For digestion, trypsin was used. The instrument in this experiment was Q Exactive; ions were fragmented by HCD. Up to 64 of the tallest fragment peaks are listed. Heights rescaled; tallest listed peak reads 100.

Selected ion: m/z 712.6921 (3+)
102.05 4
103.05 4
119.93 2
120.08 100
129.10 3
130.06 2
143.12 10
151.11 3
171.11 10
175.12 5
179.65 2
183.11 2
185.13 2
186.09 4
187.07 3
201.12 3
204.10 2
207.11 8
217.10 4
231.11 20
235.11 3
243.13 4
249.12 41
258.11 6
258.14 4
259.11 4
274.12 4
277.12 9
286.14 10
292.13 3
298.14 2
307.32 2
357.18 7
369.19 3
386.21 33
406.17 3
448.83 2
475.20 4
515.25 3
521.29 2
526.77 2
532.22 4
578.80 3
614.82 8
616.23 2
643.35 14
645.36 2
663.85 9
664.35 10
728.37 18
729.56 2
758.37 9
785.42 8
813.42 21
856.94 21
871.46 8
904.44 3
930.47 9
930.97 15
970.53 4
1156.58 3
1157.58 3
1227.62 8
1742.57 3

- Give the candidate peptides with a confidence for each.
  EFFSGLEVADAVIDKEPGGR (99%)

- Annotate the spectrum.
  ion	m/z
a1	102.05
imm F	120.08
GL-CO internal	143.12
GL internal	171.11
y1	175.12
AD internal	187.07
FS-CO internal	207.11
FS-H2O internal	217.10
FS internal	235.11
LE internal	243.13
a2	249.12
ADA internal	258.11
KE internal	258.14
b2-H2O	259.11
FSG-H2O internal	274.12
b2	277.12
VAD internal	286.14
FSG internal	292.13
VADA internal	357.18
y4-NH3	369.19
y4	386.21
b3-H2O	406.17
y5	515.25
y10++	521.29
y11++	578.80
y6	643.35
y13++	663.85
y13++ iso1	664.35
y14++	728.37
y7	758.37
y16++	813.42
y17++	856.94
y8	871.46
y18++	930.47
y18++ iso1	930.97
y9	970.53
y11	1156.58
y11 iso1	1157.58
y12	1227.62

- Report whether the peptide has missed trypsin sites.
  1, namely after K15.

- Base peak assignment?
  m/z 120.08 is labelled imm F, which refers to the immonium ion of phenylalanine.

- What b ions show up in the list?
  b2.